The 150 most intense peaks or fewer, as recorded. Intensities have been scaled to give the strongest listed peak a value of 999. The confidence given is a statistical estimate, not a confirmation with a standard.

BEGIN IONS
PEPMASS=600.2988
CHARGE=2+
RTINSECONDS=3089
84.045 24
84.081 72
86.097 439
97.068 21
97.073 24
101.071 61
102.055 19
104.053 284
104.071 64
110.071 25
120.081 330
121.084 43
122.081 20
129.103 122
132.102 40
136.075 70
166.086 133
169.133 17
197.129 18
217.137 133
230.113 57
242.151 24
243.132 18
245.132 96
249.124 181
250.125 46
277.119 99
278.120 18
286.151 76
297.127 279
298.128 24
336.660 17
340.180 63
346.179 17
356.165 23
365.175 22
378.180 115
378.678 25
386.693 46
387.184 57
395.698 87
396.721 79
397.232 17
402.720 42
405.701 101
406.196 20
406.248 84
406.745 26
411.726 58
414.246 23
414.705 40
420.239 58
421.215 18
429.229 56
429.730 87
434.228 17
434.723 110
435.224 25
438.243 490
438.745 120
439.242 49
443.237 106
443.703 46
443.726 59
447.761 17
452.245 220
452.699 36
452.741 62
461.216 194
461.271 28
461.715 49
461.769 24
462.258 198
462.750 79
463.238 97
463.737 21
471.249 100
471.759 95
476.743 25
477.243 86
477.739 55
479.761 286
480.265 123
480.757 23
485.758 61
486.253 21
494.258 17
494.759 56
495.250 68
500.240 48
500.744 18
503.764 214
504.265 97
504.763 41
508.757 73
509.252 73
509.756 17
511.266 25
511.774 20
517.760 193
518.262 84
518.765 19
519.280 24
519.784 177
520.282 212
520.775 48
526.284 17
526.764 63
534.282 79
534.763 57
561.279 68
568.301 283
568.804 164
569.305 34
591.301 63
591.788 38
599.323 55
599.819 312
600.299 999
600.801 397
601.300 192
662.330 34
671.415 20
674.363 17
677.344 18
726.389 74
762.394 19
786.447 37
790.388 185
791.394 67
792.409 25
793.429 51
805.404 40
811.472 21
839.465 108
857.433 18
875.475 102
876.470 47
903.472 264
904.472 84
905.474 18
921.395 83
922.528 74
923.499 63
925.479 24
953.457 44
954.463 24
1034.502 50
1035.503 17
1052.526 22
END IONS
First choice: REKM(+15.99)TQIMF (0.99)
Modified residues: oxidation on M4; Chemical formula: C51H86N14O15S2; Precursor error: -0.7 ppm; Matched intensity: 43%; Bond coverage: 7 of 8; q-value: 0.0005; Precursor neutral mass: 1198.583 Da; Residues the ladder does not order: R1-E2
Fragment assignments: precursor 2+ 600.299, imm L/I 86.097, precursor 2+ isotope 600.801, imm F 120.081, imm M 104.053, precursor-CH4SO 2+ 568.301, y2 297.127, b7 903.472, b8 2+ 517.760, precursor 2+ 2nd isotope 601.300, b6 790.388, precursor-CH4SO 2+ isotope 568.804, y1 166.086, b7-H2O 2+ 443.237, a7 875.475, b6 2+ 395.698, b7 isotope 904.472, b8 2+ isotope 518.262, b2 286.151, b6-CH4SO 726.389, b8-H2O 2+ 508.757, imm K-NH3 84.081, b4 561.279, b6 isotope 791.394, imm Q 101.071, b7-NH3 2+ 443.726, b6-NH3 2+ 387.184, b6-H2O 2+ 386.693, imm F isotope 121.084, precursor-NH3 2+ 591.788, precursor-CH4SO 2+ 2nd isotope 569.305, b5 662.330, y2 isotope 298.128, imm E-H2O 84.045, b3 414.246, imm E 102.055, b8 2+ 2nd isotope 518.765, a6 762.394, b7 2nd isotope 905.474

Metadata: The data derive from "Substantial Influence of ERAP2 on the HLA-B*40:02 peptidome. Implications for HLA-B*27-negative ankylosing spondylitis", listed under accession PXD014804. Sample origin: Homo sapiens. The sample: strain: HMy2.C1R transfected with HLA-B*40:02; material: B lymphoblastoid cells; extract: HLA class I-bound peptides (W6/32 immunoaffinity, acid elution). Protease digestion: not performed. Peptides were fragmented with HCD and the spectra were recorded on Q Exactive.